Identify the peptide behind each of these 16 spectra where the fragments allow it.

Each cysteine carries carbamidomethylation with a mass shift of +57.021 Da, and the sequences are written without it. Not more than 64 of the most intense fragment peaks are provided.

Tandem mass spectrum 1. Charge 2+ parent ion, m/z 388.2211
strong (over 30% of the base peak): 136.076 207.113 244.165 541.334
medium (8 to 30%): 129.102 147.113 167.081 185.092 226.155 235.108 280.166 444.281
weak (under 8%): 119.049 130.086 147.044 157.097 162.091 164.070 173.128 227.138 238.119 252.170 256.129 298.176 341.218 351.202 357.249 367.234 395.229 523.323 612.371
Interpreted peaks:
m/z 147.113: y1 +K
m/z 244.165: y2 +P
m/z 357.249: y3 +I
m/z 444.281: y4 +S
m/z 541.334: y5 +P
m/z 612.371: y6 +A
m/z 235.108: b2 +YA
m/z 129.102: y1-H2O
m/z 130.086: y1-NH3
m/z 226.155: y2-H2O
m/z 227.138: y2-NH3
m/z 523.323: y5-H2O
m/z 298.176: y6-NH3^2
m/z 207.113: a2
m/z 157.097: int(PS-CO)
m/z 167.081: int(PS-H2O)
m/z 185.092: int(PS)
m/z 238.119: int(APS-H2O)
m/z 256.129: int(APS)
m/z 395.229: int(PSIP)
m/z 136.076: immonium Y
Call: YAPSIPK
How sure: 0.95
Modified residues: none; Chemical formula: C37H58N8O10; Theoretical neutral mass: 774.4276 Da; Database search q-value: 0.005; Precursor neutral mass: 774.428 Da

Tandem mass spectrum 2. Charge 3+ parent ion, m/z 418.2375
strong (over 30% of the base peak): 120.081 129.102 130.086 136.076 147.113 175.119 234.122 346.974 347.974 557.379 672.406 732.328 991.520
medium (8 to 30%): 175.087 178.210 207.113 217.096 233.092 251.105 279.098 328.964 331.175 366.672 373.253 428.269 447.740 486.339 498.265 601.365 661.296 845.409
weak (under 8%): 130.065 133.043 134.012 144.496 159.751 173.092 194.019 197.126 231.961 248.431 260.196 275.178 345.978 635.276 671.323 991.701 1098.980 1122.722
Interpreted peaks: no ion series assigned
Call: no confident match
Precursor neutral mass: 1251.691 Da

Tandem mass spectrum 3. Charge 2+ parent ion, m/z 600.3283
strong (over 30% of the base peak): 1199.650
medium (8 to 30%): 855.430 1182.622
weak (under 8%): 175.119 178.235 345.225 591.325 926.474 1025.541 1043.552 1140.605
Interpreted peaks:
m/z 175.119: y1 +R
m/z 345.225: y3 +AV
m/z 1043.552: y10
m/z 855.430: b8
m/z 926.474: b9 +A
m/z 1025.541: b10 +V
m/z 591.325: parent-H2O^2
m/z 1199.650: parent
Call: RPLNTSADAVR
How sure: 0.90
Modified residues: none; Chemical formula: C49H86N18O17; Theoretical neutral mass: 1198.6418 Da; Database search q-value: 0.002; From protein: Very long-chain fatty acid transport protein (LOC113501233, A0A7E5WBP1); Organism: Trichoplusia ni; Precursor neutral mass: 1198.642 Da

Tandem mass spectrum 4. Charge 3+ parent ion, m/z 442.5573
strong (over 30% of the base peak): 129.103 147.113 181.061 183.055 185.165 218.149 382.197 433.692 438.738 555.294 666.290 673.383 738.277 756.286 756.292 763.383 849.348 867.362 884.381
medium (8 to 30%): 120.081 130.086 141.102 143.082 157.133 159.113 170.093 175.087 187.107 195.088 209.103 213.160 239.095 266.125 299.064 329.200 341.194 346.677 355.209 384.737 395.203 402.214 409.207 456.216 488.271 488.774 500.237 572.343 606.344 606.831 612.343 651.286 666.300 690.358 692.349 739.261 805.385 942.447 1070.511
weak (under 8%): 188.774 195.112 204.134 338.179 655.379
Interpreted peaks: no ion series assigned
Call: no reliable match
Precursor neutral mass: 1324.650 Da

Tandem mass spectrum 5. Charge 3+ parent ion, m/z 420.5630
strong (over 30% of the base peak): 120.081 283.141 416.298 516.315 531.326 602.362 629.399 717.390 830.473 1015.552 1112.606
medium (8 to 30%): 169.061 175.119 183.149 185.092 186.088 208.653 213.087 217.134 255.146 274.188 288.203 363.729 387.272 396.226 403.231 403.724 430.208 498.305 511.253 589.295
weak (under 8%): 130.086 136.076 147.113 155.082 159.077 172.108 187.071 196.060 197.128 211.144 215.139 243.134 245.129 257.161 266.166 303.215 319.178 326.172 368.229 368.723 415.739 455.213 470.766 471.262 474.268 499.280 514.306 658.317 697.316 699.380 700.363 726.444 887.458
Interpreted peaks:
m/z 175.119: y1 +R
m/z 474.268: y4 +EVA
m/z 602.362: y5 +K
m/z 830.473: y7 +DI
m/z 415.739: y7^2
m/z 430.208: b3 +WKD
m/z 658.317: b5 +DI
Call: WKDDIKEVAR
How sure: 0.15
Other contenders: WKDIDKEVAR (prob. 0.15); something else (prob. 0.70)
Precursor neutral mass: 1258.667 Da

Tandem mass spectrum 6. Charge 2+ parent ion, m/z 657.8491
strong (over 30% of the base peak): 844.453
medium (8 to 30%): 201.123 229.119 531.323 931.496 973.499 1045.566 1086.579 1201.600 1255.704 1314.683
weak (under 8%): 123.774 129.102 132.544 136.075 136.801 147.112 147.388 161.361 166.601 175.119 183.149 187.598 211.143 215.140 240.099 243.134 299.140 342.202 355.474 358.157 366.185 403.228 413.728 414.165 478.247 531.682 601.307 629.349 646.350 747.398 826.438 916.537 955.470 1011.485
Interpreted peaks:
m/z 147.112: y1 +K
m/z 844.453: y8
m/z 1086.579: y10 +EL
m/z 1201.600: y11 +D
m/z 601.307: y11^2
m/z 229.119: b2 +LD
m/z 358.157: b3 +E
m/z 129.102: y1-H2O
m/z 826.438: y8-H2O
m/z 413.728: y8-H2O^2
m/z 201.123: a2
m/z 1314.683: parent
m/z 215.140: int(EL-CO)
m/z 243.134: int(EL)
Call: LDELEGALQQAK
How sure: 0.70
Other contenders: something else (prob. 0.30)
Precursor neutral mass: 1313.684 Da

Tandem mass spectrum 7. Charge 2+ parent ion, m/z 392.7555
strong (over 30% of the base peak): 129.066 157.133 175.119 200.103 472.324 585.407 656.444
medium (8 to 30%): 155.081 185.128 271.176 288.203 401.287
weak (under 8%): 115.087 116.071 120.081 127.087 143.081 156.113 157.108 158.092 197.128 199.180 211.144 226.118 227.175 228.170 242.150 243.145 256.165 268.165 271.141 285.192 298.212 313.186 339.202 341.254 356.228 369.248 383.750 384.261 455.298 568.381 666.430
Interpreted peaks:
m/z 175.119: y1 +R
m/z 288.203: y2 +L
m/z 401.287: y3 +L
m/z 472.324: y4 +A
m/z 585.407: y5 +L
m/z 656.444: y6 +A
m/z 129.066: b2 +GA
m/z 200.103: b3 +A
m/z 313.186: b4 +L
m/z 157.108: y1-H2O
m/z 158.092: y1-NH3
m/z 271.176: y2-NH3
m/z 384.261: y3-NH3
m/z 455.298: y4-NH3
m/z 568.381: y5-NH3
m/z 285.192: a4
m/z 383.750: parent-H2O^2
m/z 115.087: int(AA-CO)
m/z 143.081: int(AA)
m/z 157.133: int(AL-CO)
m/z 185.128: int(AL)
m/z 199.180: int(LL-CO)
m/z 227.175: int(LL)
m/z 256.165: int(AAL)
m/z 298.212: int(LAL)
m/z 369.248: int(ALAL)
Call: GAALALLR
How sure: 0.95
Modified residues: none; Chemical formula: C35H65N11O9; Theoretical neutral mass: 783.4967 Da; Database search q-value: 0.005; From protein: Cullin-associated NEDD8-dissociated protein 1 (LOC118274220, A0A2H1WDM1); Organism: Spodoptera frugiperda; Precursor neutral mass: 783.496 Da

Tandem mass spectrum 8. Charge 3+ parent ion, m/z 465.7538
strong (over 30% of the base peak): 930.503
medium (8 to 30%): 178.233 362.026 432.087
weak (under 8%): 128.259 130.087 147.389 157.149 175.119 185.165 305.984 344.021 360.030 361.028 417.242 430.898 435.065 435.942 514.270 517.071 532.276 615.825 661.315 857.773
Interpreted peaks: no ion series assigned
Call: not identified
Precursor neutral mass: 1394.240 Da

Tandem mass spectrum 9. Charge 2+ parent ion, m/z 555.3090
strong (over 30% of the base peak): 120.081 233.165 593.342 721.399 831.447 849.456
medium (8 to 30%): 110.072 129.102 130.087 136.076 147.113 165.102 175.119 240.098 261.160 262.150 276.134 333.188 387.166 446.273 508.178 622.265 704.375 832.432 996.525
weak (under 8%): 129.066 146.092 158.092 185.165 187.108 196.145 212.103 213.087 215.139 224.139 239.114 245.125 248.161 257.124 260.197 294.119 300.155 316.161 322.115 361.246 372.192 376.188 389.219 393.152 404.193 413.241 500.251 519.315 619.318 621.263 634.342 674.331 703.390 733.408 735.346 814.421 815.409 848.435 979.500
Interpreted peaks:
m/z 175.119: y1 +R
m/z 262.150: y2 +S
m/z 333.188: y3 +A
m/z 446.273: y4 +L
m/z 593.342: y5 +F
m/z 721.399: y6 +Q
m/z 849.456: y7 +Q
m/z 996.525: y8 +F
m/z 261.160: b2 +IF
m/z 389.219: b3 +Q
m/z 158.092: y1-NH3
m/z 245.125: y2-NH3
m/z 316.161: y3-NH3
m/z 703.390: y6-H2O
m/z 704.375: y6-NH3
m/z 832.432: y7-NH3
m/z 979.500: y8-NH3
m/z 372.192: b3-NH3
m/z 500.251: b4-NH3
m/z 831.447: b7-NH3
m/z 233.165: a2
m/z 257.124: int(QQ)
m/z 276.134: int(FQ)
m/z 404.193: int(FQQ)
m/z 120.081: immonium F
Call: IFQQFLASR
How sure: 0.99
Modified residues: none; Chemical formula: C52H80N14O13; Theoretical neutral mass: 1108.6029 Da; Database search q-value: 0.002; Precursor neutral mass: 1108.603 Da

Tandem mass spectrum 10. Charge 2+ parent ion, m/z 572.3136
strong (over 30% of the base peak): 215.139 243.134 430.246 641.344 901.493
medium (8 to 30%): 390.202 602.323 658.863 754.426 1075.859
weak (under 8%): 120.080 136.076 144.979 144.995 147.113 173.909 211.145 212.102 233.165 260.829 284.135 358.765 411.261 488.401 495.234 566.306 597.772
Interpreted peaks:
m/z 147.113: y1 +K
m/z 430.246: y3 +PW
m/z 641.344: y5 +PN
m/z 754.426: y6 +L
m/z 901.493: y7 +F
m/z 243.134: b2 +LE
m/z 390.202: b3 +F
m/z 215.139: a2
m/z 211.145: int(LP)
m/z 212.102: int(PN)
m/z 495.234: int(PNPW)
m/z 120.080: immonium F
Call: LEFLPNPWK
How sure: 0.90
Modified residues: none; Chemical formula: C57H82N12O13; Theoretical neutral mass: 1142.6124 Da; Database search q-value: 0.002; From protein: Cytochrome P450 CYP12A2-like (LOC113498654, A0A7E5W1Q5); Organism: Trichoplusia ni; Precursor neutral mass: 1142.613 Da

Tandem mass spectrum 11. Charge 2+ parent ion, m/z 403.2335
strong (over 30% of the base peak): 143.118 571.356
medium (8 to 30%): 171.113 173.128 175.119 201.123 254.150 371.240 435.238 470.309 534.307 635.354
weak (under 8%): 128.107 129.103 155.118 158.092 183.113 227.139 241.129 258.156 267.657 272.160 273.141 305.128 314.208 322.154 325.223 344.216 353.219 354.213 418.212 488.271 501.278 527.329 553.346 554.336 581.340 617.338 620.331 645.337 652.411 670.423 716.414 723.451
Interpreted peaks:
m/z 175.119: y1 +R
m/z 322.154: y2 +M(+15.99)
m/z 435.238: y3 +L
m/z 534.307: y4 +V
m/z 267.657: y4^2
m/z 635.354: y5 +T
m/z 171.113: b2 +AV
m/z 272.160: b3 +T
m/z 158.092: y1-NH3
m/z 258.156: y2-CH4SO
m/z 305.128: y2-NH3
m/z 371.240: y3-CH4SO
m/z 418.212: y3-NH3
m/z 470.309: y4-CH4SO
m/z 571.356: y5-CH4SO
m/z 617.338: y5-H2O
m/z 670.423: y6-CH4SO
m/z 716.414: y6-H2O
m/z 254.150: b3-H2O
m/z 353.219: b4-H2O
m/z 143.118: a2
m/z 173.128: int(VT-CO)
m/z 183.113: int(VT-H2O)
m/z 201.123: int(VT)
m/z 314.208: int(TVL)
Call: AVTVLM(+15.99)R
How sure: 0.85
Other contenders: something else (prob. 0.15)
Modified residues: oxidation on M6; Chemical formula: C34H64N10O10S; Theoretical neutral mass: 804.4528 Da; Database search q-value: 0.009; From protein: T-complex protein 1 subunit epsilon (LOC118279920, A0A9R0F2X2); Organism: Spodoptera frugiperda; Precursor neutral mass: 804.452 Da

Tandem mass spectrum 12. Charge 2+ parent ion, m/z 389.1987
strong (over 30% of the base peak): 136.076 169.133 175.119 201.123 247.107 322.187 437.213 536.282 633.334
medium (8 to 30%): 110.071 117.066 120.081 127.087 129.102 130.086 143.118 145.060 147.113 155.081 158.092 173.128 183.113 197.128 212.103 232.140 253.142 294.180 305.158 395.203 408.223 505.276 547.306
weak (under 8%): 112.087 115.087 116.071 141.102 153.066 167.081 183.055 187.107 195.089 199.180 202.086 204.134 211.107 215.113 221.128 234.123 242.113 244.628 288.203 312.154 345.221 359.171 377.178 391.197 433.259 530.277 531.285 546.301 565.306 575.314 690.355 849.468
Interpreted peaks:
m/z 175.119: y1 +R
m/z 322.187: y2 +F
m/z 437.213: y3 +D
m/z 536.282: y4 +V
m/z 633.334: y5 +P
m/z 690.355: y6 +G
m/z 145.060: b2 +SG
m/z 242.113: b3 +P
m/z 158.092: y1-NH3
m/z 305.158: y2-NH3
m/z 117.066: a2
m/z 312.154: int(PVD)
m/z 112.087: immonium R-NH3
m/z 120.081: immonium F
Call: SGPVDFR
How sure: 0.95
Modified residues: none; Chemical formula: C34H52N10O11; Theoretical neutral mass: 776.3817 Da; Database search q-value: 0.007; Precursor neutral mass: 776.383 Da

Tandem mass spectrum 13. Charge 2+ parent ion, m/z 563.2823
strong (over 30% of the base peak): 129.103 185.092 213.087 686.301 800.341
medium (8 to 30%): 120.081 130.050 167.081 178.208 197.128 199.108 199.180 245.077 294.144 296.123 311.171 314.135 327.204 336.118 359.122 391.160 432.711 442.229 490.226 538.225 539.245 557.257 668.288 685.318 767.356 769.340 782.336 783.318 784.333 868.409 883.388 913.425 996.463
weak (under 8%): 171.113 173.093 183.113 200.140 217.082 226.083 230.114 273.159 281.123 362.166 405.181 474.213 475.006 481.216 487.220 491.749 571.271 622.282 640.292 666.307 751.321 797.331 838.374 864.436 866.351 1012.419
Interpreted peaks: no ion series assigned
Call: not identified
Precursor neutral mass: 1124.550 Da

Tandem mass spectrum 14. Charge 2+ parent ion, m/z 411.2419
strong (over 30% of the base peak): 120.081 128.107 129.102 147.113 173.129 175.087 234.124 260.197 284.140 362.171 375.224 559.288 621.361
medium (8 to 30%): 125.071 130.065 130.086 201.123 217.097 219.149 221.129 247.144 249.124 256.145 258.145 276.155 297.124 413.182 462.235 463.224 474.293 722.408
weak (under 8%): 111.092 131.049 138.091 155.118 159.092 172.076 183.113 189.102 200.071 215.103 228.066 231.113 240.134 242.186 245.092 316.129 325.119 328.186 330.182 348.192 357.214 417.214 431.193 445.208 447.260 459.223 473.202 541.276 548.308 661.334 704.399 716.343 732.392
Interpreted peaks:
m/z 147.113: y1 +K
m/z 260.197: y2 +L
m/z 375.224: y3 +D
m/z 474.293: y4 +V
m/z 621.361: y5 +F
m/z 722.408: y6 +T
m/z 201.123: b2 +VT
m/z 348.192: b3 +F
m/z 447.260: b4 +V
m/z 129.102: y1-H2O
m/z 130.086: y1-NH3
m/z 242.186: y2-H2O
m/z 357.214: y3-H2O
m/z 704.399: y6-H2O
m/z 183.113: b2-H2O
m/z 330.182: b3-H2O
m/z 173.129: a2
m/z 328.186: int(VDL)
m/z 362.171: int(FVD)
m/z 120.081: immonium F
Call: VTFVDLK
How sure: 0.95
Modified residues: none; Chemical formula: C39H64N8O11; Theoretical neutral mass: 820.4695 Da; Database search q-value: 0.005; Precursor neutral mass: 820.469 Da

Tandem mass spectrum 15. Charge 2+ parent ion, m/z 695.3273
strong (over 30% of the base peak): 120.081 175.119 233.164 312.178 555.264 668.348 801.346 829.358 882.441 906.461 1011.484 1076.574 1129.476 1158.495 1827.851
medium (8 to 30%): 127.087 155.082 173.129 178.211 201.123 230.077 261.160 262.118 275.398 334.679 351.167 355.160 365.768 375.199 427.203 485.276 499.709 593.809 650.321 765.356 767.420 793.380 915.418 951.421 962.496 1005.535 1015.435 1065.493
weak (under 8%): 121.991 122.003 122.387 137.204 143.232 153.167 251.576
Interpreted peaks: no ion series assigned
Call: not identified
Precursor neutral mass: 1388.640 Da

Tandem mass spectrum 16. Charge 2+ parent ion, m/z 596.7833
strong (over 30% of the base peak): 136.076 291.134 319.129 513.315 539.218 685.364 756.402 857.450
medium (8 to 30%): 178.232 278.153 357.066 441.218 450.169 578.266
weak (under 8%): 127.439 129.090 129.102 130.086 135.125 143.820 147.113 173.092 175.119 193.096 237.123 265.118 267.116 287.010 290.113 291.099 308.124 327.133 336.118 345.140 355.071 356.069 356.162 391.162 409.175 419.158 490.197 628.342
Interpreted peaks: no ion series assigned
Call: no confident match
Precursor neutral mass: 1191.552 Da

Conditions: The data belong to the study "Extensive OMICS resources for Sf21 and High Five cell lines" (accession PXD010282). The study's record names Spodoptera frugiperda and Trichoplusia ni. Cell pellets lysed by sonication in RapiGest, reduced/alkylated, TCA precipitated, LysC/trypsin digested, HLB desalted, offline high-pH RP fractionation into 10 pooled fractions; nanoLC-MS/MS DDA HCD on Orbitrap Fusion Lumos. The proteins were cleaved with trypsin. Processing: isotope clusters collapsed and converted to charge 1; other peaks left as measured.